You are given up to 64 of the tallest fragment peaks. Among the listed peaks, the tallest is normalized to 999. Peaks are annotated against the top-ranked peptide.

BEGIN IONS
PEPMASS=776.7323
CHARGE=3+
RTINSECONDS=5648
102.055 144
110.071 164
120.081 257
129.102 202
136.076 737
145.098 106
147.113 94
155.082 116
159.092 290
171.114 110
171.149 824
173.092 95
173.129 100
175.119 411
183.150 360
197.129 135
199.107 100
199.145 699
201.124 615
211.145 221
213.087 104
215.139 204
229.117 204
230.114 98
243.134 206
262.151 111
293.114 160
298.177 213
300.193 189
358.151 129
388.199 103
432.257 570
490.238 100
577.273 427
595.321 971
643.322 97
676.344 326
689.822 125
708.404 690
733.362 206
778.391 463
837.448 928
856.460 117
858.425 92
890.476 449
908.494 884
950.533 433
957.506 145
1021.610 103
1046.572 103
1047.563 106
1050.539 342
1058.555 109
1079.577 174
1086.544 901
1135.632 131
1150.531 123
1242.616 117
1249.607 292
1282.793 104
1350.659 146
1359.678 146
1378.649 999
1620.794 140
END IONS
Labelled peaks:
y1+ 175.119
y2+ 262.151
y4+ 432.257
y5+ 595.321
y6+ 708.404
y7+ 837.448
y8+ 950.533
y9+ 1079.577
y18++ 1050.539
b2+ 229.117
b8+ 856.460
b9+ 957.506
b10+ 1086.544
b11+ 1249.607
b12+ 1378.649
b12++ 689.822
b15-H2O++ 858.425
a2+ 201.124
a10+ 1058.555
a12+ 1350.659
int. AT-CO 145.098
int. AT-H2O 155.082
int. GL 171.114
int. AT 173.092
int. IT-H2O 197.129
int. IT 215.139
int. EI 243.134
int. EY 293.114
imm E 102.055
imm Y 136.076
Candidate: DITGLREATEYEIELYGISR
Probability: 99%
Mods: none
Theoretical neutral mass: 2327.1645 Da
Precursor error: +4.5 ppm
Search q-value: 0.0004
Source protein: Tenascin (Tnc, Q80YX1)
Observed mass: 2327.175 Da

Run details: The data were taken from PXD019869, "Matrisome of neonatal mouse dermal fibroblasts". The sample was obtained from Mus musculus. Fibroblast-derived ECM decellularized (Triton X-100, ammonium hydroxide), solubilized in 8 M urea/DTT, deglycosylated, Lys-C/trypsin digested; nanoLC C18 120-min gradient, Orbitrap Velos Pro, data-dependent top-10 HCD. Sample details: material: extracellular matrix deposited by neonatal dermal fibroblasts; genotype: Spag17 heterozygous; extract: decellularized matrix, urea solubilized, deglycosylated, Lys-C/trypsin digest. The digesting enzyme was trypsin. Which instrument? LTQ Orbitrap Velos.